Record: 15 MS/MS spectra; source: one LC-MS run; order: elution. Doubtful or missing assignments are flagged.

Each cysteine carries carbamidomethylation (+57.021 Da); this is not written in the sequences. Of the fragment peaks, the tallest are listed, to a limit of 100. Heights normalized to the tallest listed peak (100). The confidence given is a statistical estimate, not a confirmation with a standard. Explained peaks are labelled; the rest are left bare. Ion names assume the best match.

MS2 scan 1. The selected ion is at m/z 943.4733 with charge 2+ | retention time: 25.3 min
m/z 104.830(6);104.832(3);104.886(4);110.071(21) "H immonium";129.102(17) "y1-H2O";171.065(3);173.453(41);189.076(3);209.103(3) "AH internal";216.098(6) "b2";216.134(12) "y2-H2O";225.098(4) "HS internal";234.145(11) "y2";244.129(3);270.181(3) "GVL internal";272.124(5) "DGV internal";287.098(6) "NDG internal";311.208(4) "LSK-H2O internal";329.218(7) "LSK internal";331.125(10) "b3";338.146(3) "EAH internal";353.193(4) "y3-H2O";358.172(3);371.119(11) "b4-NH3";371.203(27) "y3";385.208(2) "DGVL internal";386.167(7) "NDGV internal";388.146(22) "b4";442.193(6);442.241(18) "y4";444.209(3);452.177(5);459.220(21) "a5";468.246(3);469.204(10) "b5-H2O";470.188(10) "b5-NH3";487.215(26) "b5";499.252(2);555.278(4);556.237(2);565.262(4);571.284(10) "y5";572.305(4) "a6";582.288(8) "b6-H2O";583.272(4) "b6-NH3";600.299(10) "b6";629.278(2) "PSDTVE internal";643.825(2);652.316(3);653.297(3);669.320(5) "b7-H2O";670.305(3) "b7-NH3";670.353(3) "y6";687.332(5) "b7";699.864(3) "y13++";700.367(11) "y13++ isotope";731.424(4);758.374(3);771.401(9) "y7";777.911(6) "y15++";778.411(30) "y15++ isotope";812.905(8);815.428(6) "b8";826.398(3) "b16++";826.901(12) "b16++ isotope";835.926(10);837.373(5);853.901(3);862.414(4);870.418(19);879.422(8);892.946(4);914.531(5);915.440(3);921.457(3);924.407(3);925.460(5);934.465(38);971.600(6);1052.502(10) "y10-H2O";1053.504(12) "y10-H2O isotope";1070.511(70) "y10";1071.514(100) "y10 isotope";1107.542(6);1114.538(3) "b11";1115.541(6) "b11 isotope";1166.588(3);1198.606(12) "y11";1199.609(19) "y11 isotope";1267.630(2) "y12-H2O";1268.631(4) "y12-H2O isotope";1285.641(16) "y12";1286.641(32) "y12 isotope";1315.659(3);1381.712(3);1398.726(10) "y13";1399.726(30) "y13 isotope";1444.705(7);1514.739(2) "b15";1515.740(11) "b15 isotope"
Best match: TNDGVLSKPSDTVEAHSK selected as M+1
Confidence: 99%
Modifications: none | Calculated monoisotopic mass: 1883.9225 Da | Bond coverage: 13 of 17 | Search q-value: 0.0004

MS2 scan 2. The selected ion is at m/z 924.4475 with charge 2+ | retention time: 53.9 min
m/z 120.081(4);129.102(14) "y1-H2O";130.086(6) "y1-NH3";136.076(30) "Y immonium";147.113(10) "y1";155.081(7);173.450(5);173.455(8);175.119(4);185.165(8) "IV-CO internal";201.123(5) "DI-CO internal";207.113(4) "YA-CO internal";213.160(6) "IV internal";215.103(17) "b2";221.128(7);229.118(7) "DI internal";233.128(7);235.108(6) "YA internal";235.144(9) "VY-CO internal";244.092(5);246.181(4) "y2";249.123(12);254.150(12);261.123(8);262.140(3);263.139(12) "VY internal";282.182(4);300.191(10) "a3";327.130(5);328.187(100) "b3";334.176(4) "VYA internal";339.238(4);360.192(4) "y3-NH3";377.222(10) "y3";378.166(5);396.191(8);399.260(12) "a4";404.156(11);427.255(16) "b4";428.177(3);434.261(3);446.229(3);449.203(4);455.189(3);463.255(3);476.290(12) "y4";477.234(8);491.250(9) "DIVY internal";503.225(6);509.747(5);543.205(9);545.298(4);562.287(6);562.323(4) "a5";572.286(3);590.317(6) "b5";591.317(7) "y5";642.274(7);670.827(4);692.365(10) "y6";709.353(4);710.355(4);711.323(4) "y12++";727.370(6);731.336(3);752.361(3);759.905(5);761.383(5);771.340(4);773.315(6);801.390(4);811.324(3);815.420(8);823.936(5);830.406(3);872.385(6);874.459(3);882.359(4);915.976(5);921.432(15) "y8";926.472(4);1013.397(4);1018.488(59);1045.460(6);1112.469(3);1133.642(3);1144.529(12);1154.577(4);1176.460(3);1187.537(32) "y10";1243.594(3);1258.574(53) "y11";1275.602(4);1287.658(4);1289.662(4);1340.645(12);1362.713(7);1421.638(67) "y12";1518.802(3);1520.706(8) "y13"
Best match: VDIVYAH(+15.99)P(+15.99)NDTDVMVK
Confidence: 40%

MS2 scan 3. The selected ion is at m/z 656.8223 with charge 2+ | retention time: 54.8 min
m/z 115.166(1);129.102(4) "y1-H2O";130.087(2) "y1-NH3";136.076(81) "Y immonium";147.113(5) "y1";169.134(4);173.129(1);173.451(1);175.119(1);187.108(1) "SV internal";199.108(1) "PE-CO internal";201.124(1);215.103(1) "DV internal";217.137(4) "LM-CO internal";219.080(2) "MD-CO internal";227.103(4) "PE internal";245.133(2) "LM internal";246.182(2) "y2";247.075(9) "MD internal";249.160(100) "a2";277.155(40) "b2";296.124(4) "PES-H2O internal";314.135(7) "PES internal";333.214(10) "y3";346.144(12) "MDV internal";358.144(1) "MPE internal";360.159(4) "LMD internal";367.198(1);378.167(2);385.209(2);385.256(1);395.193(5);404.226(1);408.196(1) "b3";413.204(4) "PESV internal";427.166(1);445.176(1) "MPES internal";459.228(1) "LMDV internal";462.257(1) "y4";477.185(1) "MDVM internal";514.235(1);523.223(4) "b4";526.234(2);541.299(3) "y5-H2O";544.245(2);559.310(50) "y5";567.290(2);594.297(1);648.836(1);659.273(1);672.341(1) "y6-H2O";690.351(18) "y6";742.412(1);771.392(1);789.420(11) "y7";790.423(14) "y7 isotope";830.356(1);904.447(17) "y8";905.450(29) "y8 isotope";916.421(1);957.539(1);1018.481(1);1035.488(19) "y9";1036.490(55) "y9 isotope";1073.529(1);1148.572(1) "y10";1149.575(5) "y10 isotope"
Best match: YLMDVMPESVK selected as M+1
Confidence: 99%
Modifications: none | Calculated monoisotopic mass: 1310.6250 Da | Bond coverage: 10 of 10 | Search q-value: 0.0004

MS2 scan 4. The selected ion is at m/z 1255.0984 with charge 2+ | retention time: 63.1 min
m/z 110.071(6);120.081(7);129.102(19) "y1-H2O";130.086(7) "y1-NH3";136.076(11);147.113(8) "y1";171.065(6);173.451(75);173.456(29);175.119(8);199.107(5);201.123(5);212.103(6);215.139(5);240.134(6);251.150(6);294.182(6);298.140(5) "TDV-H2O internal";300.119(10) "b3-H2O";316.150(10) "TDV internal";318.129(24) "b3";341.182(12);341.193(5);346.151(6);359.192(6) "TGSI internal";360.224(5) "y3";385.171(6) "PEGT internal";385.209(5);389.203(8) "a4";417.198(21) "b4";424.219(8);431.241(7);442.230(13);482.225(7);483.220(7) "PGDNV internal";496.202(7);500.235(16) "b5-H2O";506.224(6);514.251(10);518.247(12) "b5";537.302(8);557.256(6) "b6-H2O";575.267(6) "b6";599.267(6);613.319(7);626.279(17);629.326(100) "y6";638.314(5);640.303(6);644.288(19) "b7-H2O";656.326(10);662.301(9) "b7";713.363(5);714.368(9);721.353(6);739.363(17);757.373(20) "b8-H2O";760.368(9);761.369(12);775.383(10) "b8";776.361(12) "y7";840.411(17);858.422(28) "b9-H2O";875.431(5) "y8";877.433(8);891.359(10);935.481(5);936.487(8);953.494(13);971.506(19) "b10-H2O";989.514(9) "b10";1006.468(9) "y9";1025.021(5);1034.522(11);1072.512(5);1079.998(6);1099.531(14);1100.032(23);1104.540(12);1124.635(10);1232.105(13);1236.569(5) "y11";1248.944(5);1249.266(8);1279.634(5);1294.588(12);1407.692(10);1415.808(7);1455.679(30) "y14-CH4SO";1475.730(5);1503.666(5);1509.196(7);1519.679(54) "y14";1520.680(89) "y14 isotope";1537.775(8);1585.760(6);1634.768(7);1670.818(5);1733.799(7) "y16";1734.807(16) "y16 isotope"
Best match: TTDVTGSITLPEGTEMVM(+15.99)PGDNVK selected as M+1
Confidence: 95%
Runners-up: TTDVTGSITLPEGTEM(+15.99)VMPGDNVK selected as M+1 (prob. 5%)
Too few site-determining ions to place the modification firmly.
Modifications: oxidation on M18 | Calculated monoisotopic mass: 2507.1771 Da | Bond coverage: 14 of 23 | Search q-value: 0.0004

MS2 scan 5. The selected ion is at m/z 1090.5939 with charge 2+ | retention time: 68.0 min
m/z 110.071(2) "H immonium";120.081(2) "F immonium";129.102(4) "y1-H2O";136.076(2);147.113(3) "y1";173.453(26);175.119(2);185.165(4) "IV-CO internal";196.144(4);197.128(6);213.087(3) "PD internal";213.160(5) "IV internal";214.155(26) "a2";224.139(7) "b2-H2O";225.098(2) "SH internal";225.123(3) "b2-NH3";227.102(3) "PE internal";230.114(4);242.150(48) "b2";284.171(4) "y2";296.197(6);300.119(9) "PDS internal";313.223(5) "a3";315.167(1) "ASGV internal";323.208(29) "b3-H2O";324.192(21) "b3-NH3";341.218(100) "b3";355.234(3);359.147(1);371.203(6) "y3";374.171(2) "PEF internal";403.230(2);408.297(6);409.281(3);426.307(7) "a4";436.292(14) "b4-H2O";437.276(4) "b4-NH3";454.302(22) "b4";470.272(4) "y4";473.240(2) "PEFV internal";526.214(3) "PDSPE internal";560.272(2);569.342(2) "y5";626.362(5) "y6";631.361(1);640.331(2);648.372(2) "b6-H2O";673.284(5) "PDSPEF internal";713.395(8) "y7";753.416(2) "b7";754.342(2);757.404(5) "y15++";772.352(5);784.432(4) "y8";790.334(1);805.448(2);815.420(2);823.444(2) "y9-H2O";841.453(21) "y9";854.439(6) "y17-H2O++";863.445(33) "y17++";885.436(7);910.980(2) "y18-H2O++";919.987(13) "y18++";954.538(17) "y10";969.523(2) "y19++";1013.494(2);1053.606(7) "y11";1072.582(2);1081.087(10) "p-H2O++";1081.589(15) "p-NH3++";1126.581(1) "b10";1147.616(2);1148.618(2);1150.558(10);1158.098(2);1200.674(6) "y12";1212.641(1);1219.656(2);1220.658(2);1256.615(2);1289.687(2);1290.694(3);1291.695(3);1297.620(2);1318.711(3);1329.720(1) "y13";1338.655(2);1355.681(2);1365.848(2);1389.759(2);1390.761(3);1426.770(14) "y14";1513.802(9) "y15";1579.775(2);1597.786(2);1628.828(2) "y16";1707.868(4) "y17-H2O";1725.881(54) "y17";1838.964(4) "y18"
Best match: QIVIPDSPEFVLGASGVVSHK selected as M+1
Confidence: 99%
Modifications: none | Calculated monoisotopic mass: 2178.1685 Da | Bond coverage: 19 of 20 | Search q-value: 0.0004

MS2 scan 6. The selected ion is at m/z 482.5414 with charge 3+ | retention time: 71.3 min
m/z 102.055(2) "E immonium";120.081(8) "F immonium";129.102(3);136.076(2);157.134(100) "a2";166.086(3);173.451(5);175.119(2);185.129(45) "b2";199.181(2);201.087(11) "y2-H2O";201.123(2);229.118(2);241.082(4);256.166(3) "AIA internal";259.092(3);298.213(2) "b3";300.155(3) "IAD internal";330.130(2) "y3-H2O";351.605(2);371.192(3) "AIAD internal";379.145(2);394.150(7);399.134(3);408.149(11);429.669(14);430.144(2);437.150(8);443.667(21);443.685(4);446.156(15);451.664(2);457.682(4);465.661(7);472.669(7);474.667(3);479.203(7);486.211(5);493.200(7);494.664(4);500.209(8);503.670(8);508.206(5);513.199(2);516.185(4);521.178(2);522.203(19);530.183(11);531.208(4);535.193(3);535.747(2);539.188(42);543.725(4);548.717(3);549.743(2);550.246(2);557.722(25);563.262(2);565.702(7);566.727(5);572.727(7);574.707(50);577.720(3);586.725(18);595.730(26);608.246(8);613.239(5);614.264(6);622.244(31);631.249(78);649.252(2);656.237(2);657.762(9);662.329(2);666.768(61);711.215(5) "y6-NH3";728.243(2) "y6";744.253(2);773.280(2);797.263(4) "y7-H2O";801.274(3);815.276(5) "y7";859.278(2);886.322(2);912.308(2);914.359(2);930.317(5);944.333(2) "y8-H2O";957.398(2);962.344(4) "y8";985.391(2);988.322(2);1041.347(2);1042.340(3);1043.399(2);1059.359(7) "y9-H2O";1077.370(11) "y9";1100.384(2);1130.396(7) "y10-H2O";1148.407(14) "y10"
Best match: LAIADFSNEVEEA plus a calcium ion in place of two protons (+37.947 Da), site not determined
Confidence: 90%

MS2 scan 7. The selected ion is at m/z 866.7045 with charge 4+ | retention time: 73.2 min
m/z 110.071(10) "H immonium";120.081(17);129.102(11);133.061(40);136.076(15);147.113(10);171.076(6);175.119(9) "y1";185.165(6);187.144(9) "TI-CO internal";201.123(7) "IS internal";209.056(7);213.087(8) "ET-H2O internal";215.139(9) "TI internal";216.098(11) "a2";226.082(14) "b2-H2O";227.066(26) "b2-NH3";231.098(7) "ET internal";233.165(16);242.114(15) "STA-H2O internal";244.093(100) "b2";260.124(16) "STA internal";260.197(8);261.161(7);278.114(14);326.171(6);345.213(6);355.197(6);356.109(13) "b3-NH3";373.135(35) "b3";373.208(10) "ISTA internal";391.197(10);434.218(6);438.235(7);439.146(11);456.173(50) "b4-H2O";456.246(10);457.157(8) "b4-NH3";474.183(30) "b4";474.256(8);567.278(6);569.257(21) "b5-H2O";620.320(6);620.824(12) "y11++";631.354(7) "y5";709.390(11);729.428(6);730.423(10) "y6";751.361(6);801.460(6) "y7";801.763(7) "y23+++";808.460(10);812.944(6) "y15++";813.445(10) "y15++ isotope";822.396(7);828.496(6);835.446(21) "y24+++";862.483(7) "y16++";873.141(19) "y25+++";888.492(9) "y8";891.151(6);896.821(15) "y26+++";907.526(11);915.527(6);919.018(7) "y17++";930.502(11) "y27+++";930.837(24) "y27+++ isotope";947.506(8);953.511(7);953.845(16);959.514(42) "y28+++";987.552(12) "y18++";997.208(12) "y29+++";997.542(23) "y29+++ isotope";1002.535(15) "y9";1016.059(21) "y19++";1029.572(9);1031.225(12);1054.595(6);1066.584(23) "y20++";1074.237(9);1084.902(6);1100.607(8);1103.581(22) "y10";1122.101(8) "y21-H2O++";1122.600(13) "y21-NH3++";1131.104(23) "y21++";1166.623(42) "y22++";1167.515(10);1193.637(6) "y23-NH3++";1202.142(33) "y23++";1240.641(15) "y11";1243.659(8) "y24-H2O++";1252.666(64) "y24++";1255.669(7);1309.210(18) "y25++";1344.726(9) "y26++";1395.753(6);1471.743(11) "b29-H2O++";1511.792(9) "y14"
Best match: DQETISTAITAAETGHLVLGTLHTNSAVQTINR selected as M+1
Confidence: 99%
Modifications: none | Calculated monoisotopic mass: 3461.7750 Da | Bond coverage: 26 of 32 | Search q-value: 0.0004

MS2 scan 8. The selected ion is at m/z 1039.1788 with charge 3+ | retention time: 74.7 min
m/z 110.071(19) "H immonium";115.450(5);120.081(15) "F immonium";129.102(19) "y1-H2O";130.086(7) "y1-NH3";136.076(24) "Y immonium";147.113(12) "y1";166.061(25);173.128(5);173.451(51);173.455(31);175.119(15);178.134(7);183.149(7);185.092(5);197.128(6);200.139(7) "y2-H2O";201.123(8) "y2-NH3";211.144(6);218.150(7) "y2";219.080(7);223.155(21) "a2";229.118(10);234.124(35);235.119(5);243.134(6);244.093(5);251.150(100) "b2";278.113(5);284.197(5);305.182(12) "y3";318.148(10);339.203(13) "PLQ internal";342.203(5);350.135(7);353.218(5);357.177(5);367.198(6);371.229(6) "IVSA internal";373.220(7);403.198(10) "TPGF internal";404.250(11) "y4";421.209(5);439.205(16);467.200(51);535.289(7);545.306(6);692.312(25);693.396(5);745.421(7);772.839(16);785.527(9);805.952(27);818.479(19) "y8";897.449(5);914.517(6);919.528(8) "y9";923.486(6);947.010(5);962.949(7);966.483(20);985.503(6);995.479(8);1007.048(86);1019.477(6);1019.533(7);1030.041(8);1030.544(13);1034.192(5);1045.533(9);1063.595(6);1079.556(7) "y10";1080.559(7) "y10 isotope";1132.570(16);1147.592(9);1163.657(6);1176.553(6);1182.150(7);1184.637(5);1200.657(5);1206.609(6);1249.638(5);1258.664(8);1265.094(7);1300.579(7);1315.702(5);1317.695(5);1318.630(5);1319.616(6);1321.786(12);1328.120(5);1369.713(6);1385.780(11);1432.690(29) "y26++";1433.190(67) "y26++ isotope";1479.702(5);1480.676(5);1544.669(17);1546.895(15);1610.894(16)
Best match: LHPLQVSWMVHGAAQCGYCTPGFIVSAK selected as M+1
Confidence: 85%
Modifications: only the fixed ones | Calculated monoisotopic mass: 3113.5038 Da | Bond coverage: 8 of 27 | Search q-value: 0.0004

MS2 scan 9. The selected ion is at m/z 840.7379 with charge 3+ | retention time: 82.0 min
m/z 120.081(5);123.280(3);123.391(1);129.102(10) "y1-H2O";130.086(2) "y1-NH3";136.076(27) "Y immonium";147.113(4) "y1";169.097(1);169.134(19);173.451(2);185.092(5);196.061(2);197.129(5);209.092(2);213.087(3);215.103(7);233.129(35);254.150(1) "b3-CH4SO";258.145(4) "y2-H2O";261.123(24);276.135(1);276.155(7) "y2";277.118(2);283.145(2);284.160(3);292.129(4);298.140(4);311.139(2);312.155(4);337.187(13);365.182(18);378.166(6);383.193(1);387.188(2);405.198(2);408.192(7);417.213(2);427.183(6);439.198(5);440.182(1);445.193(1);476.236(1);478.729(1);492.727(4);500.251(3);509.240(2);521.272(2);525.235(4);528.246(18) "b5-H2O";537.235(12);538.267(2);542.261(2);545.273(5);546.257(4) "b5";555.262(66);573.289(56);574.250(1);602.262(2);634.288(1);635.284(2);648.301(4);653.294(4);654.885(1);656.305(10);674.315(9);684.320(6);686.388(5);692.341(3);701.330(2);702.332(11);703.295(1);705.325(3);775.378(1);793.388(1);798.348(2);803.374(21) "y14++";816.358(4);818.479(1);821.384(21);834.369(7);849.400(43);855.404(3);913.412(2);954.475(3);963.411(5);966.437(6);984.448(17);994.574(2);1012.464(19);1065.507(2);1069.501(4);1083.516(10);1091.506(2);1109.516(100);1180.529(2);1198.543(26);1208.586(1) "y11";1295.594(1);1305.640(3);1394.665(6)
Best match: IGM(+15.99)DLPISAYAYNLEEAYAAAEK selected as M+1
Confidence: 25%

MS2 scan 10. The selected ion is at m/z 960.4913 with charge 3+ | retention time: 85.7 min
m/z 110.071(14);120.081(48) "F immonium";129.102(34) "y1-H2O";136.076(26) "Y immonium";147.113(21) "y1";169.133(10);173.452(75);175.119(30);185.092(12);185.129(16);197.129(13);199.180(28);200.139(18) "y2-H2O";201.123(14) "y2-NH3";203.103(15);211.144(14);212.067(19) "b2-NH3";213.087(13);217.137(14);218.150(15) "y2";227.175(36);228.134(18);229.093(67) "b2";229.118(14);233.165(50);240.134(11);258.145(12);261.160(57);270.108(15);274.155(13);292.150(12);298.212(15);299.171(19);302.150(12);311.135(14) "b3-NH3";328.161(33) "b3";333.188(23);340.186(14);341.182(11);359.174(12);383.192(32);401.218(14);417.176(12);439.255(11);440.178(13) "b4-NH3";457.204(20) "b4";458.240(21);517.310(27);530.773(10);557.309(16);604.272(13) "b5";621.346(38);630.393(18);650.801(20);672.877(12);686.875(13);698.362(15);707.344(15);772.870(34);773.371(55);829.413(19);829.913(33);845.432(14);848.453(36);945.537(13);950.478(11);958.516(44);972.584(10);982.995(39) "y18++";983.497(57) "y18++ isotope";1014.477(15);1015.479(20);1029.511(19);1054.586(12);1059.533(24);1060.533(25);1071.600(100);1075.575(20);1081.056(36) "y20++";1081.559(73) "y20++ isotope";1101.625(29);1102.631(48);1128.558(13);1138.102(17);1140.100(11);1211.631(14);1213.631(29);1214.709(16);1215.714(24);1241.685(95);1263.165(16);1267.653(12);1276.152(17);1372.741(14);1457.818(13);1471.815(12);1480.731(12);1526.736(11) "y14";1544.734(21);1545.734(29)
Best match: NNVEFIPVPELVGKDNYAVLDAMMAK selected as M+2
Confidence: 90%
Modifications: none | Calculated monoisotopic mass: 2876.4452 Da | Bond coverage: 9 of 25 | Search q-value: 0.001

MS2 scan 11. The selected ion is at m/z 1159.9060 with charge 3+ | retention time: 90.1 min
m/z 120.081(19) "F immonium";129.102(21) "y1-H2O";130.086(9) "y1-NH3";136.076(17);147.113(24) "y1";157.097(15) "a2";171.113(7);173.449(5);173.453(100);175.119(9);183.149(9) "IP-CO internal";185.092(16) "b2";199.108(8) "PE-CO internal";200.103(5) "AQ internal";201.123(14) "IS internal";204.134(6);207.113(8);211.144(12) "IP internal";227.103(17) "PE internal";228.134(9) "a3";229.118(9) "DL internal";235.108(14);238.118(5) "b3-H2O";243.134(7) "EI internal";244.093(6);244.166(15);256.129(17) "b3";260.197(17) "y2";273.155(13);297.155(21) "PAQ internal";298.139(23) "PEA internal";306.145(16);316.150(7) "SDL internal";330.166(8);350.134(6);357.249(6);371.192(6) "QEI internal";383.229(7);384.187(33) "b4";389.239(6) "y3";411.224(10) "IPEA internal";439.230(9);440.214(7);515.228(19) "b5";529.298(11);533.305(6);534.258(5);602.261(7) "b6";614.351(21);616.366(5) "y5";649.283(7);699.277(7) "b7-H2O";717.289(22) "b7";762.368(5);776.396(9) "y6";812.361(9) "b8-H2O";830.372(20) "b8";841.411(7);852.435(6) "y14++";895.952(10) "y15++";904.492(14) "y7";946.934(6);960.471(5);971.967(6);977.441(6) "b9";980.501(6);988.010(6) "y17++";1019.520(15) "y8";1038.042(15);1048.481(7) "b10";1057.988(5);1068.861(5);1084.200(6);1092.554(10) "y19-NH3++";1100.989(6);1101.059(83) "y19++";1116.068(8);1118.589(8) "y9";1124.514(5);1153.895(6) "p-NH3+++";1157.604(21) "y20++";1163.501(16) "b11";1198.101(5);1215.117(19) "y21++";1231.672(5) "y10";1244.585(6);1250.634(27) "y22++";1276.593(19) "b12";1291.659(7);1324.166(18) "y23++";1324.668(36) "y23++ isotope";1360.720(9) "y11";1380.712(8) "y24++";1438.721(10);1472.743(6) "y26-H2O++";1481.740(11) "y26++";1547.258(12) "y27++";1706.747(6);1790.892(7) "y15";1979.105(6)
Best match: SPAQMSDLFADIPEAISNTQEIVDKCNLEIK selected as M+1
Confidence: 98%
Modifications: only the fixed ones | Calculated monoisotopic mass: 3475.6851 Da | Bond coverage: 24 of 30 | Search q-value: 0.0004

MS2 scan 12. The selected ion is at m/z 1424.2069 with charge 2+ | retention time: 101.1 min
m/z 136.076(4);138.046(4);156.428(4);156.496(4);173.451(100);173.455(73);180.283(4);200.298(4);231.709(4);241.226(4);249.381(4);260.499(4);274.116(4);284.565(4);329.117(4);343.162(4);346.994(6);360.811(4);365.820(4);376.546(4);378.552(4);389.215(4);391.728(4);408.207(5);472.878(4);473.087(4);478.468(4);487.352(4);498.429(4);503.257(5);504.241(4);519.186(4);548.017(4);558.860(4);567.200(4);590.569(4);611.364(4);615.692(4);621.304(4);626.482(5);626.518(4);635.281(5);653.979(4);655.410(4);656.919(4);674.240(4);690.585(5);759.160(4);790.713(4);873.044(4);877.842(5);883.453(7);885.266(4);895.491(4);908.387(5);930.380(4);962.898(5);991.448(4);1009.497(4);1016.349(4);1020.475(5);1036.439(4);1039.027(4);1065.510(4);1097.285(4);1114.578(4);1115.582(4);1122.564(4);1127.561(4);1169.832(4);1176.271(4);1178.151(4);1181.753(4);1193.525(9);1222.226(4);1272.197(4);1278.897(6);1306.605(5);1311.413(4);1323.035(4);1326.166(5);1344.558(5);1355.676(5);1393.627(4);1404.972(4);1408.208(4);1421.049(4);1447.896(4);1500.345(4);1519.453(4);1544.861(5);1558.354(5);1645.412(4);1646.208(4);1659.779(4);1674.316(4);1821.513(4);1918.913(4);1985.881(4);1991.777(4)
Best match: unidentified

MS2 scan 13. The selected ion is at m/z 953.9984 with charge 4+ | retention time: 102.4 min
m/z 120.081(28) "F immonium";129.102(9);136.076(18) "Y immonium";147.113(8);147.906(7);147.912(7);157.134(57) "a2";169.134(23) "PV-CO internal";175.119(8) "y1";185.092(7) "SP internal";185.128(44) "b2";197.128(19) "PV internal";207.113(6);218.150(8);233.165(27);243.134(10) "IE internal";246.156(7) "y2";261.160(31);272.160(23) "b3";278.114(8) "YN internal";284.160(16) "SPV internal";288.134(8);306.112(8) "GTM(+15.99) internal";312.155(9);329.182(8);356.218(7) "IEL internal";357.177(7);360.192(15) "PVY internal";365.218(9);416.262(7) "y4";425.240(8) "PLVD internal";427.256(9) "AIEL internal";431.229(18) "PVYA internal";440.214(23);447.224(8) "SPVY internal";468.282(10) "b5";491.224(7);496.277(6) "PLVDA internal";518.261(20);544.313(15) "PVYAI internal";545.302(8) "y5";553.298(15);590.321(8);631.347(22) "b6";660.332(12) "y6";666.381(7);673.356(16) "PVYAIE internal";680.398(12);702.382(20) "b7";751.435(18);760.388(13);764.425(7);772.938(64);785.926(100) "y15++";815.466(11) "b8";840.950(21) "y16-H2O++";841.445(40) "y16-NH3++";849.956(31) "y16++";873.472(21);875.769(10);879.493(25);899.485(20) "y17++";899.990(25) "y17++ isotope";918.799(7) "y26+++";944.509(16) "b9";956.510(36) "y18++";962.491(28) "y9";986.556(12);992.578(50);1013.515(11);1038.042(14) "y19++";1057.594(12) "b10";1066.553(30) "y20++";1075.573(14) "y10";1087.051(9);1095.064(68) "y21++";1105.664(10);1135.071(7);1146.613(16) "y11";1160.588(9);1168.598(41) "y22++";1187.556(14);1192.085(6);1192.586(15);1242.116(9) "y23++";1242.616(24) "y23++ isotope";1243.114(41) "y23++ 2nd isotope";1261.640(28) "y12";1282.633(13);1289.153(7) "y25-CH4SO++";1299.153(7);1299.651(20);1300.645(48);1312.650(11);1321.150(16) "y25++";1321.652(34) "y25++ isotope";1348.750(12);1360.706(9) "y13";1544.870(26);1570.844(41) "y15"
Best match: AISPVYAIELLGTM(+15.99)FGGYNVQPLVDALSSKDEAVAR selected as M+2
Confidence: 99%
Modifications: oxidation on M14 | Calculated monoisotopic mass: 3809.9550 Da | Bond coverage: 28 of 35 | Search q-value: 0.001

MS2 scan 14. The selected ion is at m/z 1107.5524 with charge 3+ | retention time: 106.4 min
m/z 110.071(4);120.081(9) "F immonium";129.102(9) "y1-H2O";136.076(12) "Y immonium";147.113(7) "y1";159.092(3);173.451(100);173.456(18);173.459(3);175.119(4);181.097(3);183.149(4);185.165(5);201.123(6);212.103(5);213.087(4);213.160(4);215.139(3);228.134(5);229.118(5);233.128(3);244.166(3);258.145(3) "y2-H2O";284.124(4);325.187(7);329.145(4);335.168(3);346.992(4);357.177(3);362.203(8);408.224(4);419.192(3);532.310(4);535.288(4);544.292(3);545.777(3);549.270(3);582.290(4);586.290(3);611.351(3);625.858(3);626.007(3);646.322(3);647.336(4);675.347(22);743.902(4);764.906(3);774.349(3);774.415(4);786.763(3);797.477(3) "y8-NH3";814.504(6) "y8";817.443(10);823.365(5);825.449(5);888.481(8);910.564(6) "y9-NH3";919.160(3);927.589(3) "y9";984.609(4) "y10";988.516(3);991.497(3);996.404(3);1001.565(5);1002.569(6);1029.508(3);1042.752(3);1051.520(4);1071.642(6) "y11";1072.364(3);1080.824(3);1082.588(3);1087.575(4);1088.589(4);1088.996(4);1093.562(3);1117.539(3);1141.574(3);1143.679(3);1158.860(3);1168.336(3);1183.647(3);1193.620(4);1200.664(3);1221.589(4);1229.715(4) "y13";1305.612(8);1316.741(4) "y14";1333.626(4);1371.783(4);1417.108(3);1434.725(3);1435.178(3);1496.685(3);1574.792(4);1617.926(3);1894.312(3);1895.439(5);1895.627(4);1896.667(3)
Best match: EAMADAKFDAAYEAESFGVSSASGIGGLVVIEK selected as M+1
Confidence: 60%

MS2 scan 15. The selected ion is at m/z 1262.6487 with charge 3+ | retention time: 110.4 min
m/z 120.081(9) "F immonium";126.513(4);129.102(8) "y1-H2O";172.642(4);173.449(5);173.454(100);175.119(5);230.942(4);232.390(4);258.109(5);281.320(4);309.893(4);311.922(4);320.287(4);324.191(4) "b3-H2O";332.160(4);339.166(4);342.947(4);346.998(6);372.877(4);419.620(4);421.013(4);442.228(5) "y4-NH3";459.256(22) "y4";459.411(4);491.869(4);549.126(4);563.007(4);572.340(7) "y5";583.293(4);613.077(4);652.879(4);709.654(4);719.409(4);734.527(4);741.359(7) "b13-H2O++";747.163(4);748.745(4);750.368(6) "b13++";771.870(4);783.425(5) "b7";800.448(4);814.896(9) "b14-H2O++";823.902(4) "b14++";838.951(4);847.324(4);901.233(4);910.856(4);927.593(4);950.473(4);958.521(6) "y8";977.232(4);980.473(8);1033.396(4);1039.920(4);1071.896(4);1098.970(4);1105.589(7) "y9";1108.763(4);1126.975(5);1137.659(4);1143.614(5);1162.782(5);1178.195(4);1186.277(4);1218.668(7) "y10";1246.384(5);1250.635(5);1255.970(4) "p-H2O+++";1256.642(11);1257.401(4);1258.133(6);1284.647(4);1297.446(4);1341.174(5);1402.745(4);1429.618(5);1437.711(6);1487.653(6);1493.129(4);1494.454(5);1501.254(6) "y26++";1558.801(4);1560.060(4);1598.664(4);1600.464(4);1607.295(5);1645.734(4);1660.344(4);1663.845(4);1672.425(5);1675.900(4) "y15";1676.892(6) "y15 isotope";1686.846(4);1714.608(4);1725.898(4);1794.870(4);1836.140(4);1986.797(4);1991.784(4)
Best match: EVIAEQIKNEEESFFTTIASGLELFEKELPNTK selected as M+2
Confidence: 80%
Runners-up: EVIAEQIKN(+0.98)EEESFFTTIASGLELFEKELPNTK selected as M+1 (prob. 5%)
The extra dalton could be deamidation or an isotope peak.

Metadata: The study covers Sulfurospirillum multivorans and Sulfurospirillum cavolei NBRC 109482. Experimental condition: material: cells; extract: crude extract, short SDS gel cleanup. For digestion, trypsin was used. Spectra from Orbitrap Fusion, fragmentation method HCD.